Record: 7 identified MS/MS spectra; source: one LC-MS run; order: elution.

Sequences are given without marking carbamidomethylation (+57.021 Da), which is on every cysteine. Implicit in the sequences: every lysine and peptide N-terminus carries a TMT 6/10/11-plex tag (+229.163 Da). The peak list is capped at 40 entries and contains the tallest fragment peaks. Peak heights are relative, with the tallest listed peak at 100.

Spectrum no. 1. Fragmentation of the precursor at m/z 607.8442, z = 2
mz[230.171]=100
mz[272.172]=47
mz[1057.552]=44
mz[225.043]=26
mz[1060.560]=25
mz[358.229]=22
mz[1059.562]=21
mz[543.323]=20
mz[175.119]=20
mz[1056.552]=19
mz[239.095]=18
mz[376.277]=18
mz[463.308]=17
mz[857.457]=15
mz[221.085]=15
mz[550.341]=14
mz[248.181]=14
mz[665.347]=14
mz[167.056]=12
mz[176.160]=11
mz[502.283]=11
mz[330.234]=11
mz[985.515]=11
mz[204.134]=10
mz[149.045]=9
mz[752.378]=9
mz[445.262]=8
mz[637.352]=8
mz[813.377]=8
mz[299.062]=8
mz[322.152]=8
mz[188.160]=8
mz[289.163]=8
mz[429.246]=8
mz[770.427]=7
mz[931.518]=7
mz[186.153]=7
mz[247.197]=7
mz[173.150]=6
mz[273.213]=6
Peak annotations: 230.171 = cleaved tag, 330.234 = a1, 358.229 = b1, 376.277 = y1, 445.262 = b2, 463.308 = y2, 502.283 = b3, 550.341 = y3, 637.352 = a4, 665.347 = b4, 752.378 = b5, 770.427 = y5, 857.457 = y6
Proposed sequence: QSGYSSK (almost certain)
Modifications: only the fixed ones | Calculated monoisotopic mass: 1213.6708 Da | Mass error: +2.5 ppm | Bond coverage: 6 of 6 | From protein: Unconventional myosin-IXa (Myo9a, Q8C170) | Species: Mus musculus | Residues the ladder does not order: none

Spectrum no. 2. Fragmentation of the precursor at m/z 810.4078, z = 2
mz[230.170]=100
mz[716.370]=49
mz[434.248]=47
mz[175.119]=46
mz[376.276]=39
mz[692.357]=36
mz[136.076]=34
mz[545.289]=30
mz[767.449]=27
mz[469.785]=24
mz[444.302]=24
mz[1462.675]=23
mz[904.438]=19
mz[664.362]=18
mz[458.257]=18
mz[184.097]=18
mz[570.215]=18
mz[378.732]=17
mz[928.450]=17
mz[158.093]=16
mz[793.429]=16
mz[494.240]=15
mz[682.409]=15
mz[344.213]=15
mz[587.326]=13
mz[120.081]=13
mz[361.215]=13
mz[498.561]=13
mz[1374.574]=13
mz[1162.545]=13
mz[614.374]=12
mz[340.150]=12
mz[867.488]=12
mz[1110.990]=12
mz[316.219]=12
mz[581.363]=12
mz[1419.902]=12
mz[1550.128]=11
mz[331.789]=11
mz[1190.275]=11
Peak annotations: 120.081 = F immonium, 158.093 = y1-NH3, 175.119 = y1, 230.170 = cleaved tag, 316.219 = a1, 344.213 = b1, 458.257 = b2, 545.289 = b3, 570.215 = int(PDENN), 587.326 = y5, 664.362 = a4, 692.357 = b4, 716.370 = y6, 904.438 = b6, 928.450 = y8, 1162.545 = y10
Proposed sequence: NNSFPDENNIAR (almost certain)
Modifications: only the fixed ones | Calculated monoisotopic mass: 1618.7902 Da | Mass error: +6.7 ppm | Bond coverage: 7 of 11 | From protein: Ecotropic viral integration site 5 protein (Evi5, P97366) | Species: Mus musculus | Residues the ladder does not order: P5-D6, N8-A11

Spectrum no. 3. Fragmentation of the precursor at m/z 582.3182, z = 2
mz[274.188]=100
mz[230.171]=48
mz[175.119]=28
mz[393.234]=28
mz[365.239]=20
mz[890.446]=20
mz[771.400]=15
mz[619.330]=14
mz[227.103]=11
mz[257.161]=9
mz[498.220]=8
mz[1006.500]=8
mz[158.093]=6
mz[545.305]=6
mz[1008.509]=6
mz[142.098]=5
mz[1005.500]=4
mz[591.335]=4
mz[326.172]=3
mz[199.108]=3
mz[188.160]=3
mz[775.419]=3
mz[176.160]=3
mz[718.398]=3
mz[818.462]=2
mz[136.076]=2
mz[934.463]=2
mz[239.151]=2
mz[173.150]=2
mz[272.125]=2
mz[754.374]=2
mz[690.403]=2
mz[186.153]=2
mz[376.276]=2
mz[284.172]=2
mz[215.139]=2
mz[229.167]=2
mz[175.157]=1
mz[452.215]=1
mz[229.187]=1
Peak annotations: 136.076 = Y immonium, 158.093 = y1-NH3, 175.119 = y1, 199.108 = int(PE-CO), 227.103 = int(PE), 230.171 = cleaved tag, 257.161 = y2-NH3, 272.125 = int(VGD), 274.188 = y2, 326.172 = int(PEV), 365.239 = a1, 393.234 = b1, 498.220 = int(PEVGD), 545.305 = y5, 591.335 = a3, 619.330 = b3, 690.403 = a4, 718.398 = b4, 754.374 = y7-NH3, 771.400 = y7, 775.419 = b5, 890.446 = b6
Proposed sequence: YPEVGDVR (almost certain)
Modifications: only the fixed ones | Calculated monoisotopic mass: 1162.6185 Da | Mass error: +2.9 ppm | Bond coverage: 6 of 7 | From protein: Transmembrane protein 43 (Tmem43, Q9DBS1) | Species: Mus musculus | Residues the ladder does not order: P2-E3

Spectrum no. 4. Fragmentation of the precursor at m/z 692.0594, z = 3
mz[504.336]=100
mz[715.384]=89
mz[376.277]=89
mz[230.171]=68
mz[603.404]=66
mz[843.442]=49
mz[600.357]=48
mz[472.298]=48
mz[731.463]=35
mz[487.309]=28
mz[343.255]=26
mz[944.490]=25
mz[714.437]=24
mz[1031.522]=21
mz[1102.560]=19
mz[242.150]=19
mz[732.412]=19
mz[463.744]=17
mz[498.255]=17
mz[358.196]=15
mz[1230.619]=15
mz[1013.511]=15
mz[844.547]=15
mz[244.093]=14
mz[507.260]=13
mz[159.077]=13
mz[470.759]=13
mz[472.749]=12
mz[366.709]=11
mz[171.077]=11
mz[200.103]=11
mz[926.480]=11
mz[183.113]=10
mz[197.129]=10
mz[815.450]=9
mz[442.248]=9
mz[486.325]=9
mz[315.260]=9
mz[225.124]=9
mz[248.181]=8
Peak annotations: 159.077 = int(SA), 200.103 = int(AQ), 230.171 = cleaved tag, 242.150 = int(QL), 244.093 = int(QD), 315.260 = a1, 343.255 = b1, 376.277 = y1, 472.298 = b2, 486.325 = y2-H2O, 487.309 = y2-NH3, 504.336 = y2, 600.357 = b3, 603.404 = y3, 714.437 = y4-NH3, 715.384 = b4, 731.463 = y4, 815.450 = a5, 843.442 = b5, 844.547 = y5, 926.480 = b6-H2O, 944.490 = b6, 1013.511 = b7-H2O, 1031.522 = b7, 1102.560 = b8, 1230.619 = b9
Proposed sequence: LEQDQTSAQLQVQK (almost certain)
Modifications: only the fixed ones | Calculated monoisotopic mass: 2073.1472 Da | Mass error: +4.4 ppm | Bond coverage: 13 of 13 | From protein: Dystonin (Dst, Q91ZU6) | Species: Mus musculus | Residues the ladder does not order: none

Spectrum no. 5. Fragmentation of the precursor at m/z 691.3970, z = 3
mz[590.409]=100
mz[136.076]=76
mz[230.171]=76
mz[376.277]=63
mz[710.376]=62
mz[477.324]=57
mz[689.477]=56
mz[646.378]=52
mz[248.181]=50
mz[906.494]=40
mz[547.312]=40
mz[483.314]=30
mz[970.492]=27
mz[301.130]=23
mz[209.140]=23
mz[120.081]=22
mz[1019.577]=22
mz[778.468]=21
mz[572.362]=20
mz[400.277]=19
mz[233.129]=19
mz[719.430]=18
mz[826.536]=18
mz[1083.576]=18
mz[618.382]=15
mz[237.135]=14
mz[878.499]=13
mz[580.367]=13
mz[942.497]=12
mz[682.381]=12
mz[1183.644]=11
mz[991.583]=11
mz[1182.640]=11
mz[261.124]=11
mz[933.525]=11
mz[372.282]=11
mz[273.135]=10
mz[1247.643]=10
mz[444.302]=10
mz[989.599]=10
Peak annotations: 136.076 = Y immonium, 209.140 = int(HV-CO), 230.171 = cleaved tag, 233.129 = int(YP-CO), 237.135 = int(HV), 261.124 = int(YP), 273.135 = int(YH-CO), 301.130 = int(YH), 372.282 = a2, 376.277 = y1, 400.277 = b2, 477.324 = y2, 483.314 = b3-CH4SO, 547.312 = b3, 590.409 = y3, 646.378 = b4-CH4SO, 682.381 = a4, 689.477 = y4, 710.376 = b4, 826.536 = y5, 906.494 = b6-CH4SO, 942.497 = a6, 970.492 = b6, 989.599 = y6, 1019.577 = b7-CH4SO, 1083.576 = b7, 1182.640 = b8-CH4SO, 1183.644 = b8-CH4SO isotope
Proposed sequence: GLM[Oxidation]YPYIYHVLTK (almost certain)
Modifications: oxidation on M3 | Calculated monoisotopic mass: 2071.1582 Da | Mass error: +5.3 ppm | Bond coverage: 10 of 12 | From protein: Constitutive coactivator of PPAR-gamma-like protein 2 (Fam120c, Q8C3F2) | Species: Mus musculus | Residues the ladder does not order: G1-L2, P5-Y6

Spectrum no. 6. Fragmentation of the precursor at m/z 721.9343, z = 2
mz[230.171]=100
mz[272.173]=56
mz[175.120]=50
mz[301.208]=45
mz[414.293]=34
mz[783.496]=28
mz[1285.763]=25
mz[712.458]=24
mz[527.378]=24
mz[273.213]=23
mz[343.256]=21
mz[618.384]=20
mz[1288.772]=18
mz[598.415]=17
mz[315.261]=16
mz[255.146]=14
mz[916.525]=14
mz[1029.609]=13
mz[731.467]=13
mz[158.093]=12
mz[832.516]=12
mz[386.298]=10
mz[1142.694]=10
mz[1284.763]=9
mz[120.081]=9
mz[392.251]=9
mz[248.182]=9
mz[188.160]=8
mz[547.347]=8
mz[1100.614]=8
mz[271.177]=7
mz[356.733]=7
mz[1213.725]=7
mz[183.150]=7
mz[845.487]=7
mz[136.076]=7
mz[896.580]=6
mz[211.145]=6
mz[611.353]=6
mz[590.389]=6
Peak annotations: 120.081 = F immonium, 158.093 = y1-NH3, 175.120 = y1, 230.171 = cleaved tag, 255.146 = y2-NH3, 272.173 = y2, 315.261 = a1, 343.256 = b1, 547.347 = b3, 590.389 = a4, 611.353 = y5, 618.384 = b4, 731.467 = b5, 832.516 = b6, 1100.614 = y10
Proposed sequence: LFGALTPLEPR (almost certain)
Modifications: only the fixed ones | Calculated monoisotopic mass: 1441.8496 Da | Mass error: +3.1 ppm | Bond coverage: 7 of 10 | From protein: AP-3 complex subunit delta-1 (Ap3d1, O54774) | Species: Mus musculus | Residues the ladder does not order: F2-G3, P7-E9

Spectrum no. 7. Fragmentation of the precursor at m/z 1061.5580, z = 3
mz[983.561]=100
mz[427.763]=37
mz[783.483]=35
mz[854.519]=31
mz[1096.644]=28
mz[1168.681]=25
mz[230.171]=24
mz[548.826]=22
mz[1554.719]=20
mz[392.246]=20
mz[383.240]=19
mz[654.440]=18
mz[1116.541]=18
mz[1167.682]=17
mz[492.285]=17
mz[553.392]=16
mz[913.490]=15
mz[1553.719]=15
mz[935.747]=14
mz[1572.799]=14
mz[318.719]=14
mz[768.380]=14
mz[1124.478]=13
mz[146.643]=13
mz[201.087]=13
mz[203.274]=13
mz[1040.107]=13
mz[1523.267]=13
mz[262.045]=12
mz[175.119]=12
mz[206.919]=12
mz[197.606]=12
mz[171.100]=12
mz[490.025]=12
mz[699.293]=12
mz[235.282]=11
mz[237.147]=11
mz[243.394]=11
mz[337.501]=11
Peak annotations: 175.119 = y1, 230.171 = cleaved tag, 553.392 = b3, 654.440 = b4, 783.483 = b5, 854.519 = b6, 913.490 = y8-CH4SO, 983.561 = b7, 1096.644 = b8, 1167.682 = b9, 1553.719 = y14-CH4SO, 1554.719 = y14-CH4SO isotope
Proposed sequence: LPLTEAELALIATPPEDSDM[Oxidation]ASLQQQR (highly likely)
Modifications: oxidation on M20 | Calculated monoisotopic mass: 3181.6379 Da | Mass error: +4.5 ppm | Bond coverage: 8 of 26 | From protein: Perilipin-3 (Plin3, Q9DBG5) | Species: Mus musculus | Residues the ladder does not order: L1-L3, L10-Q26

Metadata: Taxonomy: Mus musculus. Conditions of this sample: material: spinal cord, Triton X-100 insoluble fraction; extract: 0.5% Triton X-100 insoluble fraction. Digestion of the proteins employed trypsin. Mass spectrometer used: Orbitrap Fusion Lumos.